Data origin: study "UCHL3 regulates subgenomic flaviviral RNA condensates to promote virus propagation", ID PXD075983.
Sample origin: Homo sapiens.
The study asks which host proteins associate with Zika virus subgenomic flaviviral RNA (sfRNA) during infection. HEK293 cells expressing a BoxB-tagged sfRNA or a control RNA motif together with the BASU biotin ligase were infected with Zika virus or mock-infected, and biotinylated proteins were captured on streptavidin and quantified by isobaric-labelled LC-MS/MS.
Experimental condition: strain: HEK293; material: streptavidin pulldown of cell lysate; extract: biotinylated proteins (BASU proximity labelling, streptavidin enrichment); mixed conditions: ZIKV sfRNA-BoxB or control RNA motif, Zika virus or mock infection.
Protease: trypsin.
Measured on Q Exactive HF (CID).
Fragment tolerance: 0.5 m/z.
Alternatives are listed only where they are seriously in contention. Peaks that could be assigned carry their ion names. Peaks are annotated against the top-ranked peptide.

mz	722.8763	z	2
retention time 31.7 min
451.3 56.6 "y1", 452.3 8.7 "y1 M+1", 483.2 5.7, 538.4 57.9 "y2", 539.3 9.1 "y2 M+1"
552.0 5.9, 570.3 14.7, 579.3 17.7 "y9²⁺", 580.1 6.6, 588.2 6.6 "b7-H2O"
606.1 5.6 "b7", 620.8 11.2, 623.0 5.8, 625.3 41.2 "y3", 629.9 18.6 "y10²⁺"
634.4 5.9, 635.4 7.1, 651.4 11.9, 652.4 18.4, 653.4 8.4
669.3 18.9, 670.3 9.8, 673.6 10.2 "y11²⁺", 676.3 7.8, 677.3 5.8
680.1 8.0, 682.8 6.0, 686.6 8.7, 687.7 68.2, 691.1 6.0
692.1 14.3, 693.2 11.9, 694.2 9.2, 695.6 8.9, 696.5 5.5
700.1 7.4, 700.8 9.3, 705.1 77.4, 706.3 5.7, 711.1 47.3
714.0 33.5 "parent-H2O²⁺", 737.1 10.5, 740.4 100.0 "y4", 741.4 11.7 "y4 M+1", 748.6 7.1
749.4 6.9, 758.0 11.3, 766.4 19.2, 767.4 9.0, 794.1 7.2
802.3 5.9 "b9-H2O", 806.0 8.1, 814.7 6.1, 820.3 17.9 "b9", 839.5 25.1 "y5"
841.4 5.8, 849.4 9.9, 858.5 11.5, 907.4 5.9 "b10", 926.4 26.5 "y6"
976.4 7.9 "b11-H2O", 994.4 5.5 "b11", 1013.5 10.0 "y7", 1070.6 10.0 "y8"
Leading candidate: VSTSGSSVDSSK[TMTpro]
Match confidence: firm
PTMs: a TMTpro tag on K12; Precursor mass error: +0.2 ppm; Matched intensity: 47%; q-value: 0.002; Protein's organism: Homo sapiens; Observed mass: 1443.738 Da